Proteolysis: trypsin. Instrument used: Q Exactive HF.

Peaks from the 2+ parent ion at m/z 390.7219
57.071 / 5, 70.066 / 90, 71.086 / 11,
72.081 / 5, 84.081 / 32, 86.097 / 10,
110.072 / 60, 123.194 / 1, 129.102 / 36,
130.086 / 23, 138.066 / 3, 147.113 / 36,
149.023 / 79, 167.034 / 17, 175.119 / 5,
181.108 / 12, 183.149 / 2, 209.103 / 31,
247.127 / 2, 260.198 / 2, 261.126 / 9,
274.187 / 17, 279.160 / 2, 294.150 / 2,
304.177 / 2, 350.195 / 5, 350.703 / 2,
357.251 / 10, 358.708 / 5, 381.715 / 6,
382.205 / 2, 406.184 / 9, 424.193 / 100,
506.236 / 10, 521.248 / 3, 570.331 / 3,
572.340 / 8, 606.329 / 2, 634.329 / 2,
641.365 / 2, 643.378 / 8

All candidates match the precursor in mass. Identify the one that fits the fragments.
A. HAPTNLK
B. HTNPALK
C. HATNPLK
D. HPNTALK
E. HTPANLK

Select C (HATNPLK). Number of matched b and y ions: 8 for A, 6 for B, 10 for C, 6 for D and 6 for E.

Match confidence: 99%
Peak assignments:
ion	m/z
y1	147.11
y2	260.20
y3	357.25
y5	572.34
y6	643.38
b2	209.10
b4	424.19
b5	521.25
b5 2+	261.13
b6	634.33
y1-H2O	129.10
y1-NH3	130.09
b4-H2O	406.18
a2	181.11
p-H2O 2+	381.72
p-NH3 2+	382.21
imm P	70.07
imm K-NH3	84.08
imm L/I	86.10
imm H	110.07